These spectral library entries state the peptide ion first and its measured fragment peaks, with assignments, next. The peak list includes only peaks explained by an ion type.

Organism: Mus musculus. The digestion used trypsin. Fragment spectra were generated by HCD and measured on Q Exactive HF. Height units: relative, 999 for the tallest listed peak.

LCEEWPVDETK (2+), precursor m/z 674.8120
102.055 172 "E immonium"; 129.102 177 "y1-H2O"; 130.087 91 "y1-NH3"; 147.113 181 "y1"; 159.092 241 "W immonium"; 189.105 218 "a2"
217.101 293 "b2"; 312.156 104 "int(PVD)"; 346.144 144 "b3"; 362.101 122 "int(CEE)"; 441.197 115 "int(PVDE)"; 475.185 118 "b4"
492.230 158 "y4"; 688.347 999 "y6"; 874.431 361 "y7"; 1003.469 88 "y8"; 1132.517 89 "y9"; 1235.526 120 "y10"
Confidence: 0.99

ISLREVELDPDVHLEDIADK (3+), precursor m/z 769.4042
102.055 313 "E immonium"; 110.072 902 "H immonium"; 129.102 695 "y1-H2O"; 130.086 441 "y1-NH3"; 147.113 759 "y1"; 201.123 142 "b2"
262.140 146 "y2"; 470.740 324 "y8++"; 520.278 226 "y9++"; 626.317 690 "y11++"; 690.335 185 "y6"; 743.395 147 "b13-H2O++"
752.389 182 "b13++"; 763.399 156 "p-H2O+++"; 803.413 315 "y7"; 827.457 139 "b7"; 930.967 190 "b16++"; 940.489 230 "y8"
1022.506 135 "y9-NH3"; 1055.576 999 "b9"; 1267.654 286 "b11"; 1366.705 208 "b12"
Confidence: 0.99